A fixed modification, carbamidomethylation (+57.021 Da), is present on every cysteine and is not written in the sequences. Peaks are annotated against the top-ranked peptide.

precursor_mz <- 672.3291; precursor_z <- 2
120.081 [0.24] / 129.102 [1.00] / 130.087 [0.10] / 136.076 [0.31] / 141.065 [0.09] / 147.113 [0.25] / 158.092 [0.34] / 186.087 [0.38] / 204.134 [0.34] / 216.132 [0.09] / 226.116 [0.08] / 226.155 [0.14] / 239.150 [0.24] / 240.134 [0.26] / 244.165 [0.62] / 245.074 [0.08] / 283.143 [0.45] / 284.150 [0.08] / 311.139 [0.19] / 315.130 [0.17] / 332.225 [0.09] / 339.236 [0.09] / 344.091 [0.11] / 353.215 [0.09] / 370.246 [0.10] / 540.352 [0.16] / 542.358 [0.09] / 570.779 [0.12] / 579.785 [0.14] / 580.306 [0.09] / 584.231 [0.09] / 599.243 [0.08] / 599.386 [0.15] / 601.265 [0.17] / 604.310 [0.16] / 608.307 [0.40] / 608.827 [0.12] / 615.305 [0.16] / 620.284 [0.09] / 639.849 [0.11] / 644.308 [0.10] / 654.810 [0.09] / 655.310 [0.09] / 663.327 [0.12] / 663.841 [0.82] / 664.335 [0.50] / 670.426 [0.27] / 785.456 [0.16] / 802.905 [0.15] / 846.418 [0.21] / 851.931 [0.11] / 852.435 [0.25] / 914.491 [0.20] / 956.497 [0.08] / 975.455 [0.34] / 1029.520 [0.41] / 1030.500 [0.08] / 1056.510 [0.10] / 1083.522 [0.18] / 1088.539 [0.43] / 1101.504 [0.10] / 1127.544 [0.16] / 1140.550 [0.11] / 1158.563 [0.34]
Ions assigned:
147.113	y1 +K
204.134	y2 +G
332.225	y3 +K
542.358	y5 +PL
599.386	y6 +G
670.426	y7 +A
785.456	y8 +D
914.491	y9 +E
1029.520	y10 +D
1158.563	y11 +E
579.785	y11++
615.305	y12++ +A
186.087	b2 +NA
315.130	b3 +E
129.102	y1-H2O
130.087	y1-NH3
1140.550	y11-H2O
570.779	y11-H2O++
158.092	a2
663.327	p-H2O++
226.116	int(AGP)
339.236	int(PLK)
What it could be:
  NAEDEDAGPLKGK: 0.99
PTMs: none
Calculated mass: 1342.6365 Da
Mass error: +5.3 ppm
Bond coverage: 11 of 12
Measured neutral mass: 1342.644 Da
Specificity: one end was not made by the enzyme
Order not fixed by the main ion series: P9-L10

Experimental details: The digesting enzyme was trypsin. Dissociation method: HCD.